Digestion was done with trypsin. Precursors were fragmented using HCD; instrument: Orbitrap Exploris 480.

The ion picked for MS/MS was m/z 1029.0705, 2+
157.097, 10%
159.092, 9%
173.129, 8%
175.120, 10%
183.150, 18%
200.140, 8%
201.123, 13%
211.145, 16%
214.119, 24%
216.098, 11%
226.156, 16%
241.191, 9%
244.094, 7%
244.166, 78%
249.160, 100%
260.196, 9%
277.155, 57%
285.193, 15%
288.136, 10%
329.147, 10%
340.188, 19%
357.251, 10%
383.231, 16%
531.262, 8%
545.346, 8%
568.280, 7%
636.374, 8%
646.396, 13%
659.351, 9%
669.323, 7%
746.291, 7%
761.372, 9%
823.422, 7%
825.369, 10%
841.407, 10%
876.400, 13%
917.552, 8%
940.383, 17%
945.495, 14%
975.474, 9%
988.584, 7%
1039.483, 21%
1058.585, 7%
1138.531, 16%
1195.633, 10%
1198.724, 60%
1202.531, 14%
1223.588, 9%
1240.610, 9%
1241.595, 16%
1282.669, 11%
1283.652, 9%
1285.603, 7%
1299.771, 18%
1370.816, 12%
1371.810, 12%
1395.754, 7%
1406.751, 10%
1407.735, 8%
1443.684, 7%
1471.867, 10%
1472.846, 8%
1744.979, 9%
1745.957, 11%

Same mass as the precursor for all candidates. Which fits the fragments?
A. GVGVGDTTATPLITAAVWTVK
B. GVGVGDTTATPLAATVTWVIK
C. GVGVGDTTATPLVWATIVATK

GVGVGDTTATPLAATVTWVIK, candidate B.

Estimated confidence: high
Fragment annotation: y2 = 260.196, y4 = 545.346, y5 = 646.396, y8 = 917.552, y9 = 988.584, y11 = 1198.724, y12 = 1299.771, y13 = 1370.816, y14 = 1471.867, y17 = 1744.979, b2 = 157.097, b3 = 214.119, b7-H2O = 568.280, b8-H2O = 669.323, b10-H2O = 841.407, internal GVGD = 329.147, internal ATPL = 383.231, W immonium = 159.092, y13 isotope = 1371.810